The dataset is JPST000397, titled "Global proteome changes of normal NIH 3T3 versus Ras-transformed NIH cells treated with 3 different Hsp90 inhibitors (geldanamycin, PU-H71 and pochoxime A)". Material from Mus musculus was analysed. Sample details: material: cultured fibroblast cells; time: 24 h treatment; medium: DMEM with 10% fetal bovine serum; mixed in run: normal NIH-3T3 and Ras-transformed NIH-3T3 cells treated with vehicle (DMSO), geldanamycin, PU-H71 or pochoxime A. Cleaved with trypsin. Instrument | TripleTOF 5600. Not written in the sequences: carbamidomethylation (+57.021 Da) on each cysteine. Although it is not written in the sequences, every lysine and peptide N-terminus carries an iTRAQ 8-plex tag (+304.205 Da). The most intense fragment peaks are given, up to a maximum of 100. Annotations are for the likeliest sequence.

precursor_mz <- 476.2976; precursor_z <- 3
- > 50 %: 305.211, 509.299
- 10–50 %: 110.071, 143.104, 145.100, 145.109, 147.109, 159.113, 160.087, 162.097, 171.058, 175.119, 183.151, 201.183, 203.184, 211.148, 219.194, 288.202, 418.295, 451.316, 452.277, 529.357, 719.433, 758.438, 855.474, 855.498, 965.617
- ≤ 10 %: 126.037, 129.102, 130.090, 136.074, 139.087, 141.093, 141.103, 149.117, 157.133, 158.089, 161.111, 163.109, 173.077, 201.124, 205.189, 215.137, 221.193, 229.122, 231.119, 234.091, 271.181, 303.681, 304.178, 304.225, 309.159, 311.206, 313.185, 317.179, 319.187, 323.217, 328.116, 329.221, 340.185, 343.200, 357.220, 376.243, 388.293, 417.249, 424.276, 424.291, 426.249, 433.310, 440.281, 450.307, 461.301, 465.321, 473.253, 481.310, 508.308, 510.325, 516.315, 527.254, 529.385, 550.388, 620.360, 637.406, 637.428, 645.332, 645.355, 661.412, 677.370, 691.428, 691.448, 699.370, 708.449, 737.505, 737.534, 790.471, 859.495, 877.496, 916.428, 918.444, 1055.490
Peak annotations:
mz,ion
451.316,y1
550.388,y2
637.406,y3
708.449,y4
452.277,b1
509.299,b2
719.433,b4
790.471,b5
877.496,b6
691.428,y4-NH3
859.495,b6-H2O
424.291,a1
481.310,a2
305.211,whole tag
Leading candidate: FGPLASVK - 99%
Modified residues: only the fixed ones
Formula: C53[13C]14H111N15[15N]2O16
Calculated mass: 1425.8805 Da
Intensity explained: 29%
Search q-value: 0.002
Source protein: U2 snRNP-associated SURP motif-containing protein (U2surp, Q6NV83)
Neutral mass: 1425.871 Da
Residues whose order the peaks leave open: P3-L4